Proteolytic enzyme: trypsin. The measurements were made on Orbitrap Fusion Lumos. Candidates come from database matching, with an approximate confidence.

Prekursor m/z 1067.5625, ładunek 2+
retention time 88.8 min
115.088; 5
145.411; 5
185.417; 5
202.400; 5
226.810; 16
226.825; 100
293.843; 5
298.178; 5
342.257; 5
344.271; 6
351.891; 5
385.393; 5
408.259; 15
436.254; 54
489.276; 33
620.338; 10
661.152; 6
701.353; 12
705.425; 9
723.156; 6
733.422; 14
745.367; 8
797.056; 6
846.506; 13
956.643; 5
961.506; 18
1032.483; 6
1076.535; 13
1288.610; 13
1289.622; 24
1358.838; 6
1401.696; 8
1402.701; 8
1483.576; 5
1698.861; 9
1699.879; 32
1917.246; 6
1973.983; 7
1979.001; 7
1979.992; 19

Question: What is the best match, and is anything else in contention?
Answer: [+304.2071]-MPSLLPDDFIPDVNTR (almost certain, 99%)

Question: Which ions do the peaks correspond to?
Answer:
436.254: b1
489.276: y4
961.506: y8
408.259: a1
733.422: b4
846.506: b5
1288.610: y11
1076.535: y9
701.353: y6
620.338: b3
705.425: a4
1698.861: y15
1402.701: y12 M+1
1401.696: y12
298.178: internal PSL

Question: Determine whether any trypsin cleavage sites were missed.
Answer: No.

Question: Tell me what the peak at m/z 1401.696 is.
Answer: m/z 1401.696 is identified as y12, representing the last 12 residues (LPDDFIPDVNTR), charge 1+.

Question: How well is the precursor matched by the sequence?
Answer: Taking 1067.5623 as the calculated m/z, the error equals +0.2 ppm.

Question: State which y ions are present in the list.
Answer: y4, y6, y8, y9, y11, y12 and y15.